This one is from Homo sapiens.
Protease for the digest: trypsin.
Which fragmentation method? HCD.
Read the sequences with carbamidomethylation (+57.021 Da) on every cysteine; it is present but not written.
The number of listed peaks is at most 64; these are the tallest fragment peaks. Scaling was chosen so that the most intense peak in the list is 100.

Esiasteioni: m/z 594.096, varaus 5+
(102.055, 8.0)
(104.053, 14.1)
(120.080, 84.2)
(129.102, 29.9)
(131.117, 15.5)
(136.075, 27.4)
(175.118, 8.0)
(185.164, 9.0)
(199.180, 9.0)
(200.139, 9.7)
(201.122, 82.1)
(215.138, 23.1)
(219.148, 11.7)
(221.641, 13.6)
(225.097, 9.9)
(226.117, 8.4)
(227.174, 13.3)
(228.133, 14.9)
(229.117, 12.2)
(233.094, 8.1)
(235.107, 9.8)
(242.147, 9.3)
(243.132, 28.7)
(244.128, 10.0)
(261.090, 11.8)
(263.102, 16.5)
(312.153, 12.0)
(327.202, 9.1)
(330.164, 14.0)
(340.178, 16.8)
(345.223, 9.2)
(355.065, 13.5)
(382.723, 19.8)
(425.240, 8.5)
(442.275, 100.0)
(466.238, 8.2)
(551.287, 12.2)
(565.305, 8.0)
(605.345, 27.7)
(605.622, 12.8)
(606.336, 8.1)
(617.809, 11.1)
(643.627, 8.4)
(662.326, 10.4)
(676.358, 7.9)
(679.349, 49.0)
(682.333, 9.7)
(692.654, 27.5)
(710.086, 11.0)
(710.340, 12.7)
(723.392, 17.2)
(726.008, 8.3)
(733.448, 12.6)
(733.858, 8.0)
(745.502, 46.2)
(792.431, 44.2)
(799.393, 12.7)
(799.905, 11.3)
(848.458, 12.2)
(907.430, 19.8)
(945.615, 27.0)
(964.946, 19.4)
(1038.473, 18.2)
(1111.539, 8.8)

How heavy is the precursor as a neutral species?
Applying (m/z − 1.00728) × 5 yields 2965.444 Da.

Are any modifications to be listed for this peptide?
Negative.

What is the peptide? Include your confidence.
LQSHVNIVFDSEMDKLMMDKYPGIR
Probability: 99%
Other possibilities: nothing close

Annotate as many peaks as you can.
175.118: y1 +R; 345.223: y3 +GI; 442.275: y4 +P; 221.641: y4^2+; 848.458: y7 +DKY; 676.358: y11^2+; 799.393: y13^2+ +MD; 907.430: y15^2+ +SE; 964.946: y16^2+ +D; 643.627: y16^3+; 1038.473: y17^2+ +F; 692.654: y17^3+; 242.147: b2 +LQ; 466.238: b4 +SH; 565.305: b5 +V; 679.349: b6 +N; 340.178: b6^2+; 792.431: b7 +I; 312.153: b3-NH3; 662.326: b6-NH3; 200.139: int NI-CO; 225.097: int SH; 228.133: int NI; 233.094: int EM-CO; 235.107: int FD-CO; 244.128: int DK; 261.090: int EM; 263.102: int FD; 327.202: int VNI; 102.055: imm E; 104.053: imm M; 120.080: imm F; 136.075: imm Y

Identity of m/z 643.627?
The ion at m/z 643.627 is y16^3+, corresponding to the last 16 residues (DSEMDKLMMDKYPGIR), charge 3+.